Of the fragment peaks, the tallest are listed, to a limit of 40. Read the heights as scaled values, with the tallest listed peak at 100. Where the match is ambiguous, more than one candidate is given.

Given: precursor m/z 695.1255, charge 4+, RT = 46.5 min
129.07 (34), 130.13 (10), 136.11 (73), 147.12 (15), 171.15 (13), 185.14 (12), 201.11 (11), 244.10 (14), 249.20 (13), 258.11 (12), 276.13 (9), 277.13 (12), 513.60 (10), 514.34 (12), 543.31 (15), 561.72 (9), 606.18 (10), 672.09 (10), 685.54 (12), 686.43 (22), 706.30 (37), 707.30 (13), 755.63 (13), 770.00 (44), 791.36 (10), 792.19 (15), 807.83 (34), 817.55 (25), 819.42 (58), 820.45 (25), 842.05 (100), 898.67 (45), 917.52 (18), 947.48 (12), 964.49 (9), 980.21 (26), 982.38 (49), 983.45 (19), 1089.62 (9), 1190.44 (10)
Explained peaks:
147.12 → y1 +K
276.13 → y2 +E
672.09 → y11^2
770.00 → y13^2 +PV
513.60 → y13^3
842.05 → y15^2 +GS
561.72 → y15^3
898.67 → y16^2 +L
980.21 → y17^2 +Y
1190.44 → y21^2
244.10 → b4^2
543.31 → b5 +G
706.30 → b6 +Y
819.42 → b7 +L
982.38 → b8 +Y
258.11 → y2-18
964.49 → b8-18
129.07 → a1 or y1-18
136.11 → immonium Y
707.30 → b6+i
820.45 → b7+i
983.45 → b8+i
Best hit: RLESGYLYLGSPVKQIRPLSDEEK, 0.99
Modifications: none | Chemical formula: C124H201N33O39 | Calculated mass: 2776.4759 Da | Matched intensity: 71% | Bonds covered: 11 of 23 | Order not shown by the fragments: R1-E3, G10-S11, P12-V13, K14-E22

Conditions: Digested with trypsin. Acquisition: HCD on Orbitrap Fusion. Fragment tolerance: 0.5 m/z.